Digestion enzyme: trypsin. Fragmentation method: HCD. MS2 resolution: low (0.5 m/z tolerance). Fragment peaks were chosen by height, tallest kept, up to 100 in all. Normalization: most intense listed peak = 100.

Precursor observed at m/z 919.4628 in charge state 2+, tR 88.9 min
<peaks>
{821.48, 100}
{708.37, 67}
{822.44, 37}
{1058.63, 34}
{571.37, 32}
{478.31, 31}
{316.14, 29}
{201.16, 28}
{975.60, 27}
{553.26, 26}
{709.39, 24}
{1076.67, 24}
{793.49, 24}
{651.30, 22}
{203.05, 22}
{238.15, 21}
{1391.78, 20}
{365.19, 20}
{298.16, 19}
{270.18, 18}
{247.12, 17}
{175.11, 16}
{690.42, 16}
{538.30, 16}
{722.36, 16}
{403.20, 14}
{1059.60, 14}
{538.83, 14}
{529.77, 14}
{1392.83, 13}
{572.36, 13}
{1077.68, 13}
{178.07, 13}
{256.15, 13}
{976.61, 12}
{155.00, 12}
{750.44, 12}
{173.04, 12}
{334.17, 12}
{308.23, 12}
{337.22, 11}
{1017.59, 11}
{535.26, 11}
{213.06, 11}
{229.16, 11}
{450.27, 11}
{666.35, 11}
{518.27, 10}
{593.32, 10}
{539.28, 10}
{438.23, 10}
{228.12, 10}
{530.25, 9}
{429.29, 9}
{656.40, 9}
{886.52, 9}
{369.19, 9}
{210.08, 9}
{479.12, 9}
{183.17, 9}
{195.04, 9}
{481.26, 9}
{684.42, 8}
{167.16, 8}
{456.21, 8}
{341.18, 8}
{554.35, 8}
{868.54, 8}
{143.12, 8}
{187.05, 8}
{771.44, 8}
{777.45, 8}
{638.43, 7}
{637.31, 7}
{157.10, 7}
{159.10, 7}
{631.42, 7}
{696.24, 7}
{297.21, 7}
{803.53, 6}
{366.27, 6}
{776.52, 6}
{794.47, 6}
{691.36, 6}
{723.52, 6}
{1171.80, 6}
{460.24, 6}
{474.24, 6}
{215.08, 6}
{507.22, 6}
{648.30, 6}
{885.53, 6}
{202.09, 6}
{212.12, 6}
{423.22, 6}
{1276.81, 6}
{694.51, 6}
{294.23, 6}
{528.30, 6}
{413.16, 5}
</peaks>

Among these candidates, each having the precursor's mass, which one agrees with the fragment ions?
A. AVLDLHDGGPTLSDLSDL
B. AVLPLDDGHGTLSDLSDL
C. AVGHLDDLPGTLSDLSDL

Answer: C, AVGHLDDLPGTLSDLSDL. Matched b and y ions stand at 12 for A, 11 for B and 17 for C.

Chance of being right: 0.99
Interpreted peaks: {"821.48": "b8", "708.37": "b7", "822.44": "b8 13C", "1058.63": "b11-18", "478.31": "b5", "975.60": "b10", "709.39": "b7 13C", "1076.67": "b11", "793.49": "a8", "1391.78": "b14", "365.19": "b4", "247.12": "y2", "690.42": "b7-18", "1059.60": "b11-18 13C", "1392.83": "b14 13C", "1077.68": "b11 13C", "976.61": "b10 13C", "334.17": "y3", "337.22": "a4", "1017.59": "y10", "229.16": "y2-18", "450.27": "a5", "593.32": "b6", "228.12": "b3", "429.29": "y4-18", "210.08": "b3-18", "479.12": "b5 13C", "143.12": "a2", "631.42": "y6-18", "803.53": "b8-18", "366.27": "b4 13C", "1171.80": "b12-18", "460.24": "b5-18", "1276.81": "b13"}